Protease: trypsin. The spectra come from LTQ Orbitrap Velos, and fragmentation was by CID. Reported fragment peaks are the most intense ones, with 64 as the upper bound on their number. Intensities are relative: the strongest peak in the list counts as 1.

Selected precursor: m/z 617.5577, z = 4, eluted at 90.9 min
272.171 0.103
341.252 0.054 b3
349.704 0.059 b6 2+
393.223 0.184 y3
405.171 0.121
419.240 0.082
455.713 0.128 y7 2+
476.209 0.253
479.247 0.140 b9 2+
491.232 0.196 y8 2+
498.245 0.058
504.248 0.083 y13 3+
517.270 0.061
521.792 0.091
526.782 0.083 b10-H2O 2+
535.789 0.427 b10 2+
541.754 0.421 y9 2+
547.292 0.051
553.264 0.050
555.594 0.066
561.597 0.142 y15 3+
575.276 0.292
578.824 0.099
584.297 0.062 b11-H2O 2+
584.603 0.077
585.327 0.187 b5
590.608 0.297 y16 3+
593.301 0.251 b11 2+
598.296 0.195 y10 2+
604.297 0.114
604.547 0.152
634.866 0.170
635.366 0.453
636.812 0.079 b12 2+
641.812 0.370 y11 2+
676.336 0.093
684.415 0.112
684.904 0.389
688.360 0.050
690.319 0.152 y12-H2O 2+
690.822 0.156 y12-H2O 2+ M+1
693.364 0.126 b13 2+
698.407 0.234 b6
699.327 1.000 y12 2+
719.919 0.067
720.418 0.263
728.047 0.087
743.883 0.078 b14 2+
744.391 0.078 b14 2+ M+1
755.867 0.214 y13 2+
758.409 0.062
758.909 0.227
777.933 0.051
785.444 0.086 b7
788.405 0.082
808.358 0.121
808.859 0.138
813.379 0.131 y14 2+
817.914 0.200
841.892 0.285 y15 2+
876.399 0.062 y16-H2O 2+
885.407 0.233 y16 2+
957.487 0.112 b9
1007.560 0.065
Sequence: KIVDELSGDLDSLTAMRDDFAR
Match confidence: high, 99%
Modified residues: none
Chemical formula: C104H171N29O38S
Monoisotopic mass: 2466.2061 Da
Share of listed intensity explained: 59%
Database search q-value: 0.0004
Order not fixed by the main ion series: K1-V3, D4-E5, M16-D19, F20-R22